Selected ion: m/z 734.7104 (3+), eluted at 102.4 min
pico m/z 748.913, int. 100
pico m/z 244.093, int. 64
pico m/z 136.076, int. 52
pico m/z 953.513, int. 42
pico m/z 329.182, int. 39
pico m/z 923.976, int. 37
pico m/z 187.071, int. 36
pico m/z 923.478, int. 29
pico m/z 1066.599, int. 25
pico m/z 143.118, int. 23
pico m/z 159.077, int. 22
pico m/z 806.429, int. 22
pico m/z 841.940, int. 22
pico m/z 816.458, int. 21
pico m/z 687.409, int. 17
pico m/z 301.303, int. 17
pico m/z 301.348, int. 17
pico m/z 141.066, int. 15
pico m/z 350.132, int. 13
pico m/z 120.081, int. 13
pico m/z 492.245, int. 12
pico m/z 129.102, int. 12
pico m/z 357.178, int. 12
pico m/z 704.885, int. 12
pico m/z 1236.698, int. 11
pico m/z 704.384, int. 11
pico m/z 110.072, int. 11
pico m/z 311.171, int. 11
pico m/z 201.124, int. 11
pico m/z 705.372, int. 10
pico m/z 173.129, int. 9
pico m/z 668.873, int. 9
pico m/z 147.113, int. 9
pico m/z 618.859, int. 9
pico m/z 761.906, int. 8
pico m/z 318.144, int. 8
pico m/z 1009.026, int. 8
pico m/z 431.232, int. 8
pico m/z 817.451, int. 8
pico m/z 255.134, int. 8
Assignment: GEGLYADPYGLLHEGRLSLAA
Match probability: 99%
Could also be: none close
Modified residues: none
Theoretical neutral mass: 2201.1117 Da
Mass error: -1.0 ppm
Bonds covered: 11 of 20
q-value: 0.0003
From protein: SRC kinase signaling inhibitor 1 (Srcin1, Q9QWI6)
Protein positions: 460-480
Taxon: Mus musculus
Measured neutral mass: 2201.109 Da
Peptide ends: one end was not made by the enzyme
Annotation:
pico m/z 748.913, int. 100 <y14++>
pico m/z 244.093, int. 64 <b3>
pico m/z 136.076, int. 52 <immonium Y>
pico m/z 953.513, int. 42 <y9>
pico m/z 329.182, int. 39 <a4>
pico m/z 923.976, int. 37 <y17++ 13C>
pico m/z 187.071, int. 36 <b2>
pico m/z 923.478, int. 29 <y17++>
pico m/z 1066.599, int. 25 <y10>
pico m/z 143.118, int. 23 <?>
pico m/z 159.077, int. 22 <a2>
pico m/z 806.429, int. 22 <y15++>
pico m/z 841.940, int. 22 <y16++>
pico m/z 816.458, int. 21 <y8>
pico m/z 687.409, int. 17 <y7>
pico m/z 301.303, int. 17 <?>
pico m/z 301.348, int. 17 <?>
pico m/z 141.066, int. 15 <?>
pico m/z 350.132, int. 13 <YAD internal>
pico m/z 120.081, int. 13 <?>
pico m/z 492.245, int. 12 <?>
pico m/z 129.102, int. 12 <?>
pico m/z 357.178, int. 12 <b4>
pico m/z 704.885, int. 12 <?>
pico m/z 1236.698, int. 11 <y12>
pico m/z 704.384, int. 11 <?>
pico m/z 110.072, int. 11 <immonium H>
pico m/z 311.171, int. 11 <?>
pico m/z 201.124, int. 11 <LS internal>
pico m/z 705.372, int. 10 <?>
pico m/z 173.129, int. 9 <LS-CO internal>
pico m/z 668.873, int. 9 <?>
pico m/z 147.113, int. 9 <?>
pico m/z 618.859, int. 9 <y12++>
pico m/z 761.906, int. 8 <?>
pico m/z 318.144, int. 8 <PYG internal>
pico m/z 1009.026, int. 8 <?>
pico m/z 431.232, int. 8 <?>
pico m/z 817.451, int. 8 <?>
pico m/z 255.134, int. 8 <?>

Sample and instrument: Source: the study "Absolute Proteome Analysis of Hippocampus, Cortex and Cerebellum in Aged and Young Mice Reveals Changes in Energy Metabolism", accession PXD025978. Sample origin: Mus musculus. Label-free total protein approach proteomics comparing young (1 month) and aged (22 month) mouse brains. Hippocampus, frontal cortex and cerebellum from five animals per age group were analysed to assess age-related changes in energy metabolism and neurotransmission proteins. Conditions of this sample: strain: C57BL/10J; extract: SDS lysate, MED FASP LysC and trypsin digest. The enzyme used for digestion was trypsin. Instrument: Q Exactive HF (fragmentation by HCD).